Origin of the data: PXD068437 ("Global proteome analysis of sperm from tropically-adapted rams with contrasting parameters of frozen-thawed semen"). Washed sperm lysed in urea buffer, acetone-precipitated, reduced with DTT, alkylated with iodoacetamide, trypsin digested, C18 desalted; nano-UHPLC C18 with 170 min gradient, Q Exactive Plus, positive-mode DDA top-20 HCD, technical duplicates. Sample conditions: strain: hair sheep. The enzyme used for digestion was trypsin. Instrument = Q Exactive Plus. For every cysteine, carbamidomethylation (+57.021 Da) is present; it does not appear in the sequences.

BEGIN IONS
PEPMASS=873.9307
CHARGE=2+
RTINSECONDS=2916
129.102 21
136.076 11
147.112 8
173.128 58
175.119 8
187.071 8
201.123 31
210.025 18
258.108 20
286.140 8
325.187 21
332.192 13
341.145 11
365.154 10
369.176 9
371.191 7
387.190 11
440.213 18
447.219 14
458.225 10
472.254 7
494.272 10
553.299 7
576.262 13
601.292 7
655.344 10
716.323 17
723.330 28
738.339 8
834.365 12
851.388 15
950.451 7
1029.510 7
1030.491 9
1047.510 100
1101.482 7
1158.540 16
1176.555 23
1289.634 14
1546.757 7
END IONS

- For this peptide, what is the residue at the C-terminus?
  Residue: lysine (K).

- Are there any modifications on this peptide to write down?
  None.

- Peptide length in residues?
  The peptide is 16 residues long.

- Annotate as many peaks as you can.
  129.10 y(1)-H2O | 147.11 y(1) | 173.13 a(2) | 187.07 AD internal | 201.12 b(2) | 258.11 ADA internal | 286.14 VAD internal | 325.19 PVQ internal | 332.19 y(3) | 369.18 b(4)-H2O | 371.19 ADAL internal | 387.19 b(4) | 440.21 b(5)-H2O | 447.22 y(4) | 458.23 b(5) | 472.25 PVQF internal | 553.30 b(6)-H2O | 576.26 y(5) | 716.32 PVQFED internal | 723.33 y(6) | 834.37 y(7)-NH3 | 851.39 y(7) | 950.45 y(8) | 1030.49 y(9)-NH3 | 1047.51 y(9) | 1158.54 y(10)-H2O | 1176.56 y(10) | 1289.63 y(11)

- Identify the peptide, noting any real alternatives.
  TVADALEPVQFEDGQK
Chance of being right: 99%

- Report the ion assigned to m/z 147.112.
  m/z 147.112, ion y(1), the last residue (K), charge 1+.